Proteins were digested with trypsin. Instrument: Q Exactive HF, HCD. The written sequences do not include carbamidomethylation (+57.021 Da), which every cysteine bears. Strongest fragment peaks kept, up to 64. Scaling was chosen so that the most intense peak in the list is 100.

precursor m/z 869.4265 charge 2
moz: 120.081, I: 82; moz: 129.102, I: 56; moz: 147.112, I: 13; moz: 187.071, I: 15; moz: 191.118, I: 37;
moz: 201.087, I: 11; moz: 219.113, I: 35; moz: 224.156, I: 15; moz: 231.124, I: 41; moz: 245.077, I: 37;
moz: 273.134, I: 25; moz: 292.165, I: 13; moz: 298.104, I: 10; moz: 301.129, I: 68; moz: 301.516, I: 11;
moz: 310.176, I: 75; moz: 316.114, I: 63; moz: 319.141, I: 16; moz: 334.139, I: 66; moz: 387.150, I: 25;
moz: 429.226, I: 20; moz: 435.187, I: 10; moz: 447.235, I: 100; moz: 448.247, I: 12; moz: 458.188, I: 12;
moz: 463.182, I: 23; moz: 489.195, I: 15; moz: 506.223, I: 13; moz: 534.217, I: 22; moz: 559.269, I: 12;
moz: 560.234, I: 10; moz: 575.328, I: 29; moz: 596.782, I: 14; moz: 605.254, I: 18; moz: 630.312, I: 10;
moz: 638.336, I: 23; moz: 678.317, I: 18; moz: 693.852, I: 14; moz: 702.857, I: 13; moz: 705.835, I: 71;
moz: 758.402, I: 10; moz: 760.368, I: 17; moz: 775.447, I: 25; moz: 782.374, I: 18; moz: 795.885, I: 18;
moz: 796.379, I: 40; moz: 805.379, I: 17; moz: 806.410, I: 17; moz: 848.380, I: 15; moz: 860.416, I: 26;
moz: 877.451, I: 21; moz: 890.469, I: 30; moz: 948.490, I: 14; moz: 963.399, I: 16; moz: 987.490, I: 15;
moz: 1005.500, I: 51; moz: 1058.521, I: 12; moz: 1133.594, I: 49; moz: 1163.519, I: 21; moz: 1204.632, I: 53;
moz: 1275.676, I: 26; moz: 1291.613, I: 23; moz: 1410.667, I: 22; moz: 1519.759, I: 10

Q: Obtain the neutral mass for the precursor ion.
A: The neutral mass is 1736.838 Da, from (m/z − 1.00728) × 2.

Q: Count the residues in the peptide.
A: 15 amino acid residues.

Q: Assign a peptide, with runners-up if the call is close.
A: FADEAAKDDSIKHYK, 99%

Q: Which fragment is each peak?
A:
- y1, 147.112
- y2, 310.176
- y3, 447.235
- y4, 575.328
- y6, 775.447
- y7, 890.469
- y8, 1005.500
- y9, 1133.594
- y10, 1204.632
- y11, 1275.676
- y11++, 638.336
- y12++, 702.857
- y13++, 760.368
- y14++, 795.885
- b2, 219.113
- b3, 334.139
- b4, 463.182
- b5, 534.217
- b6, 605.254
- b8, 848.380
- b9, 963.399
- b11, 1163.519
- b12, 1291.613
- b14++, 796.379
- y1-H2O, 129.102
- y2-H2O, 292.165
- y3-H2O, 429.226
- y8-H2O, 987.490
- y12-H2O++, 693.852
- b13-H2O, 1410.667
- b13-H2O++, 705.835
- a2, 191.118
- a4, 435.187
- a5, 506.223
- parent-H2O++, 860.416
- int(AD), 187.071
- int(EA), 201.087
- int(DE), 245.077
- int(HY-CO), 273.134
- int(ADE-H2O), 298.104
- int(HY), 301.129
- int(ADE), 316.114
- int(ADEA), 387.150
- imm(F), 120.081

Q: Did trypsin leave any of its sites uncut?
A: It contains 2, located after K7 and K12.

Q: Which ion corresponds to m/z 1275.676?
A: The ion observed at m/z 1275.676 is y11. It represents the last 11 residues (AAKDDSIKHYK), charge 1+.